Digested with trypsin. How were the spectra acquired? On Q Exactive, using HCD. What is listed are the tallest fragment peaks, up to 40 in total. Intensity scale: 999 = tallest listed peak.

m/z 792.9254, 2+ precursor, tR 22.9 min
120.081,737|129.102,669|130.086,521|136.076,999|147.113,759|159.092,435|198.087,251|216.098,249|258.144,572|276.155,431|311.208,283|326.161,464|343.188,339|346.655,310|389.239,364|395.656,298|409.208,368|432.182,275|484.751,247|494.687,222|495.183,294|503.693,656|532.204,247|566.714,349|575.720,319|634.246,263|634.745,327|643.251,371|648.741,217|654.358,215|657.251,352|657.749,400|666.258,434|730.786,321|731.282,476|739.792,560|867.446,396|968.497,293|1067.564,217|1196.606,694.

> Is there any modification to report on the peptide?
Modifications to report: none.

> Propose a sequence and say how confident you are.
WRPQALDTVELEK (99%)

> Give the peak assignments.
  147.113 y1 +K
  276.155 y2 +E
  389.239 y3 +L
  343.188 b2 +WR
  867.446 b7
  968.497 b8 +T
  484.751 b8 2+
  1067.564 b9 +V
  1196.606 b10 +E
  129.102 y1-H2O
  130.086 y1-NH3
  258.144 y2-H2O
  326.161 b2-NH3
  159.092 immonium W